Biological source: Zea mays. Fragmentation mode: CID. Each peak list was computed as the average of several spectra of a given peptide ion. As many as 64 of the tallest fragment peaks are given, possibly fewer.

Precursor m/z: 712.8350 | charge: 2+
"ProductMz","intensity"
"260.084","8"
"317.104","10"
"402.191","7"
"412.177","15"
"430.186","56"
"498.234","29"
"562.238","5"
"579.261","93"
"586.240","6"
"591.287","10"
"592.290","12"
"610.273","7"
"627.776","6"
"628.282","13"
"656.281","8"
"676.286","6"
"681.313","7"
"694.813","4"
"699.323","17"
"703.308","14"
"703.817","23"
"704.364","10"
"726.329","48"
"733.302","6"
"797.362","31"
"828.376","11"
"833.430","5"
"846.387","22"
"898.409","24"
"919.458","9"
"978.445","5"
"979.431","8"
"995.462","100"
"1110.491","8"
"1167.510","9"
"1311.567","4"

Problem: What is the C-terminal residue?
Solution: Arginine, i.e. R.

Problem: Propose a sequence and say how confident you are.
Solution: LGSGDPTAFPC(cam)FR
Certainty: 99%

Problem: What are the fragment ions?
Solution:
995.462  y8
579.261  y4
430.186  b5
726.329  y5
797.362  y6
498.234  y8 2+
898.409  y7
703.817  precursor-H2O 2+
846.387  b9
699.323  b8
412.177  b5-H2O
628.282  b7
828.376  b9-H2O
317.104  int(GSGD)
1167.510  y10
1110.491  y9
260.084  int(SGD)
656.281  y12 2+
681.313  b8-H2O
610.273  b7-H2O
402.191  a5
627.776  y11 2+
562.238  y4-NH3
978.445  y8-NH3
1311.567  y12

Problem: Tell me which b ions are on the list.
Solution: b5, b7, b8 and b9.

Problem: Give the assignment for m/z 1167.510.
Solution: m/z 1167.510 = y10; the last 10 residues (GDPTAFPCFR), charge 1+.

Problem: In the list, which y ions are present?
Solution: y4, y5, y6, y7, y8, y9, y10, y11 and y12.